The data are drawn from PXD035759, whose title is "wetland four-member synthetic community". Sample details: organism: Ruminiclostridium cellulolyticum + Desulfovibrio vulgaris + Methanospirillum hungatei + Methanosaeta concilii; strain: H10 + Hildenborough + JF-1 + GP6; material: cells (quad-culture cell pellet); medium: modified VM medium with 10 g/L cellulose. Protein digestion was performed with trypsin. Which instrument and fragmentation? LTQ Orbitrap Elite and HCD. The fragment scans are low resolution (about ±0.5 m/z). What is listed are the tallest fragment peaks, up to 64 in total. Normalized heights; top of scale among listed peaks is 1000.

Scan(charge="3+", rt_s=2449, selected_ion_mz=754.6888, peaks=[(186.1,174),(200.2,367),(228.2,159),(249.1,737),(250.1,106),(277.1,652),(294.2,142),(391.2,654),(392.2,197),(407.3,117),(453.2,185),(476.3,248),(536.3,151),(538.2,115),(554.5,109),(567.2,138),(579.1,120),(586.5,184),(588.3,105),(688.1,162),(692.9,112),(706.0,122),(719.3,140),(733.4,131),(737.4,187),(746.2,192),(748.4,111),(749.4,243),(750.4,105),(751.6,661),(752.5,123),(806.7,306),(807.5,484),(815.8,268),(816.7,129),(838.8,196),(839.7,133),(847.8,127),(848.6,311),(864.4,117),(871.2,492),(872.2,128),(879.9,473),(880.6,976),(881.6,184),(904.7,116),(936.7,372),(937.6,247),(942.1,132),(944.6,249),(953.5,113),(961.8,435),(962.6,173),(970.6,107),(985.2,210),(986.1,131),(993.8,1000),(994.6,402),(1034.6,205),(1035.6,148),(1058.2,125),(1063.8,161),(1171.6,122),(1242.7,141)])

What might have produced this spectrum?
* FENIEQGAMAHGINVDELM(+15.99)K, very strong, 99%

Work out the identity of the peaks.
ion	m/z
a2	249.1
b2	277.1
y2	294.2
b3	391.2
b3 13C	392.2
y3	407.3
a4 or y13-H2O^3	476.3
y4	536.3
y10^2	586.5
y19^3	706.0
y6-NH3 or a6	733.4
y14^2	751.6
b15^2	806.7
y15^2	815.8
y7	864.4
y16^2	879.9
y17^2	936.7
b18^2	985.2
y18^2	993.8
y9	1034.6
y9 13C	1035.6
y19^2	1058.2
y10	1171.6
y11	1242.7

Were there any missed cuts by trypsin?
Zero missed sites.

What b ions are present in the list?
b2, b3, b15 and b18.

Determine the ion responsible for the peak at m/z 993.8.
Identity of m/z 993.8: y18^2 - the last 18 residues (NIEQGAMAHGINVDELMK), charge 2+.

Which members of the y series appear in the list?
y2, y3, y4, y7, y9, y10, y11, y14, y15, y16, y17, y18 and y19.